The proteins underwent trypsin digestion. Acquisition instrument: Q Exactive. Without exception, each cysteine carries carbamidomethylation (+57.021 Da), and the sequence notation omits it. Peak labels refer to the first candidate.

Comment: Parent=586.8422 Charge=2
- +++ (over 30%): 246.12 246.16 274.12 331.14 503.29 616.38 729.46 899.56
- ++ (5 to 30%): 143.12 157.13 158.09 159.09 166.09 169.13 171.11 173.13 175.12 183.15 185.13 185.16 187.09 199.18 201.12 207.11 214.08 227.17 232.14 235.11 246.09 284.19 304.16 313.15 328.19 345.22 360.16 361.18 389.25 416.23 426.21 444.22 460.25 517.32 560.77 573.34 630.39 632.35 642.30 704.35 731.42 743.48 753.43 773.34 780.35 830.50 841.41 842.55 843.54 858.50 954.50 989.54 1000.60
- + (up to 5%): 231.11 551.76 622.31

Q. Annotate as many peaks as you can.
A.
mz,ion
175.12,y1+ +R
232.14,y2+ +G
345.22,y3+ +L
503.29,y5+ +GT
616.38,y6+ +L
729.46,y7+ +I
899.56,y9+ +GL
274.12,b2+ +SW
331.14,b3+ +G
444.22,b4+ +L
158.09,y1-NH3+
426.21,b4-H2O+
246.12,a2+
416.23,a4+
143.12,int. GL-CO
171.11,int. GL
199.18,int. LI-CO
227.17,int. LI
284.19,int. GLI
159.09,imm W

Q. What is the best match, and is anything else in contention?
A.
1) SWGLILGTLGR, probability 99%

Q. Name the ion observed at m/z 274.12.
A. For m/z 274.12, the assignment is b2+: the first 2 residues (SW), charge 1+.

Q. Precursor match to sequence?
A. Calculated m/z: 586.8429; error: -1.3 ppm.

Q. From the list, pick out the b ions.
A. b2, b3 and b4.